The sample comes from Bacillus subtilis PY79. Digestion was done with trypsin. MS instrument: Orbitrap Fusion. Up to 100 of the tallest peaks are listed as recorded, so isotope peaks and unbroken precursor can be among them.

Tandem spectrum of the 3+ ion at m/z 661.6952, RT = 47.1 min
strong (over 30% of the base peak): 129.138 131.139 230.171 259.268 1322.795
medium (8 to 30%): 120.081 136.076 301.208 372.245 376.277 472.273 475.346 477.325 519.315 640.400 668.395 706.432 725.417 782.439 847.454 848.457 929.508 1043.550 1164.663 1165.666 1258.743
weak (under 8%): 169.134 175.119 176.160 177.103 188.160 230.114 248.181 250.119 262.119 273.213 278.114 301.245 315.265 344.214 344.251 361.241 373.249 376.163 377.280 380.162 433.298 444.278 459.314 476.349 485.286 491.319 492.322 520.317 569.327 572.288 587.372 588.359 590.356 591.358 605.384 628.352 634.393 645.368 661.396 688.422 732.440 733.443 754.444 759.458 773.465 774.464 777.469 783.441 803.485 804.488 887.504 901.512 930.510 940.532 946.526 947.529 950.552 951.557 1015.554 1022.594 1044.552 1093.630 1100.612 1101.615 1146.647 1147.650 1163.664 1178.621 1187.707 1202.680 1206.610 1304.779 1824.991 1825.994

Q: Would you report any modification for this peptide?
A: Yes, it carries a TMT 6/10/11-plex tag on the N-terminus and a TMT 6/10/11-plex tag on K14.

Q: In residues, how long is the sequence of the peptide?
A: The peptide has 14 residues.

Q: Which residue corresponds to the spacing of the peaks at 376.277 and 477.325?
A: The distance between the peaks is 101.048, which fits the residue mass of threonine (T), 101.048.

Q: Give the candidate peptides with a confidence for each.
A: (tmt)-NQPVGGFNYATQTK(tmt) (prob. 0.99)

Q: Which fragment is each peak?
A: reporter ion at 129.138, reporter ion at 131.139, whole tag at 230.171, b2 at 472.273, y1 at 376.277, b6 at 782.439, b8 at 1043.550, y2 at 477.325, b4 at 668.395, imm(Y) at 136.076, y4 at 706.432, imm(F) at 120.081, b5 at 725.417, b7 at 929.508, a4 at 640.400, y3 at 605.384, y5 at 777.469, b1 at 344.214, a7 at 901.512, b9 at 1206.610, b3 at 569.327, a2 at 444.278, y5-H2O at 759.458, y3-NH3 at 588.359, y3-H2O at 587.372, int. GGF at 262.119, a8 at 1015.554, y4-H2O at 688.422, b8 M+1 at 1044.552, b7 M+1 at 930.510, y2-H2O at 459.314, b6 M+1 at 783.441, a6 at 754.444, y6 at 940.532, a9 at 1178.621, y1 M+1 at 377.280, int. GGFN at 376.163, int. PVGGFN at 572.288
Apparently also in the isolation window: (tmt)-AAFAAADVK(tmt), charge 2, m/z 661.40; its peaks: b2 at 372.245, y2 at 475.346, b3 at 519.315, b4 at 590.356, y6 at 803.485, b7 at 847.454, b8 at 946.526, y7 at 950.552